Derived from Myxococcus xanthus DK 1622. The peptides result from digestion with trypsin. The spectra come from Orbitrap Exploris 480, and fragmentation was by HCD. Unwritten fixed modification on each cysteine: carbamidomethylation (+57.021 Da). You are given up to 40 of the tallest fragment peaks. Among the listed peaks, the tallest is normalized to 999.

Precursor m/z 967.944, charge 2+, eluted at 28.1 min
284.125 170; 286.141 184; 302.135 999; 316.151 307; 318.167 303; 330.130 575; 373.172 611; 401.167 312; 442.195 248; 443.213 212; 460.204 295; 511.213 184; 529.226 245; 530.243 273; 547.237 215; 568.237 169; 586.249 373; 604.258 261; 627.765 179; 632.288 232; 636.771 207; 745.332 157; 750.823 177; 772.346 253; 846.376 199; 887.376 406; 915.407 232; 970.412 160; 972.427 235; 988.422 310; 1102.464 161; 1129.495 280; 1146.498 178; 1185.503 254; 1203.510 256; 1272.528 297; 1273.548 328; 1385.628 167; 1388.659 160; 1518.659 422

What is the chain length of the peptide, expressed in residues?
Peptide length = 21 residues.

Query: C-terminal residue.
It is leucine or isoleucine (L/I).

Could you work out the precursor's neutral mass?
From (m/z − 1.00728) × 2 we get 1933.873 Da.

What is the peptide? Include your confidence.
1. TEAASSGPADTGGTSLDVDAL (prob. 0.99)

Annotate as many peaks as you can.
m/z 284.13: b3-H2O
m/z 286.14: internal VDA
m/z 302.14: b3
m/z 316.15: internal SLD
m/z 318.17: y3
m/z 330.13: internal DVD
m/z 373.17: b4
m/z 401.17: internal DVDA
m/z 442.20: b5-H2O
m/z 443.21: internal LDVD
m/z 460.20: b5
m/z 529.23: b6-H2O
m/z 547.24: b6
m/z 586.25: b7-H2O
m/z 604.26: b7
m/z 772.35: b9
m/z 887.38: b10
m/z 970.41: b11-H2O
m/z 988.42: b11
m/z 1102.46: b13
m/z 1185.50: b14-H2O
m/z 1203.51: b14
m/z 1272.53: b15-H2O
m/z 1385.63: b16-H2O
m/z 1388.66: y15
m/z 1518.66: b17

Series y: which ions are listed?
y3 and y15.

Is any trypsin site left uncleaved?
It has none.

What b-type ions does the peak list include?
b3, b4, b5, b6, b7, b9, b10, b11, b13, b14 and b17.

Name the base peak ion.
The peak at m/z 302.135 belongs to b3, i.e. the first 3 residues (TEA), charge 1+.